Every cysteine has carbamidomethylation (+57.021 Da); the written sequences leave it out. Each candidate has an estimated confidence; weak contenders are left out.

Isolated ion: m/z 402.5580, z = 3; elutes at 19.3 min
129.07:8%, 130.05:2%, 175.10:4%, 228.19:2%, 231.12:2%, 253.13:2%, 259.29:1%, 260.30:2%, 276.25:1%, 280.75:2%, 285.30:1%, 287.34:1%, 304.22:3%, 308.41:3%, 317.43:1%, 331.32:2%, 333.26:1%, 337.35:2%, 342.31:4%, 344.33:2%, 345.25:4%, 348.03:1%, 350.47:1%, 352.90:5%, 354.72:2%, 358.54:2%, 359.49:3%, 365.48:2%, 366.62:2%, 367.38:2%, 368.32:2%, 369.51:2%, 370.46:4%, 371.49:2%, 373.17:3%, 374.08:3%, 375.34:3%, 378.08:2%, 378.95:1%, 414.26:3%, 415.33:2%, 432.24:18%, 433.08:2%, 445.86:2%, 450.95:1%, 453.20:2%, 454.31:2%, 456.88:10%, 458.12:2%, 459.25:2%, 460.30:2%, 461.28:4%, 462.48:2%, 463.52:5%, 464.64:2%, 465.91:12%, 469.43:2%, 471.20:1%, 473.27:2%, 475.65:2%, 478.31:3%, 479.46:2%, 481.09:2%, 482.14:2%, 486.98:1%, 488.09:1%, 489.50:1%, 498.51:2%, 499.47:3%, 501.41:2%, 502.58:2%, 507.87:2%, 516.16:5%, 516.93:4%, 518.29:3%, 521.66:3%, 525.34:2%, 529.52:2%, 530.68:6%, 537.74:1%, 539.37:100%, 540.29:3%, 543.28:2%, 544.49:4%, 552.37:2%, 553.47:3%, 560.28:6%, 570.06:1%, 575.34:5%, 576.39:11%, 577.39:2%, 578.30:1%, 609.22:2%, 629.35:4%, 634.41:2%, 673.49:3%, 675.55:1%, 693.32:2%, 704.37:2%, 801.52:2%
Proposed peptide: KFEQLKQER 0.90
Modified residues: none
Chemical formula: C53H88N16O16
Mass error: -3.5 ppm
Explained intensity: 42%
Backbone bonds with an ion: 8 of 8
Order not fixed by the main ion series: none
Fragment matches:
- y1, 175.10
- y2, 304.22
- y3, 432.24
- y3 isotope, 433.08
- y7-H2O++, 456.88
- y7++, 465.91
- y8++, 539.37
- y4, 560.28
- y5, 673.49
- y6, 801.52

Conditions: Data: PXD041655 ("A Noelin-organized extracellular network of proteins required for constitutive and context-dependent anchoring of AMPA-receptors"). The study's record names Mus musculus and Rattus norvegicus. Recorded for this sample: method: Orbitrap Elite, nanoLC-MS/MS, CID top-10, positive; genotype: wild type; treatment: affinity purification with anti-GluA1-4 antibody mix. The proteins underwent trypsin digestion. Fragmentation = CID. Fragments were measured at unit resolution, so match them within 0.5 m/z.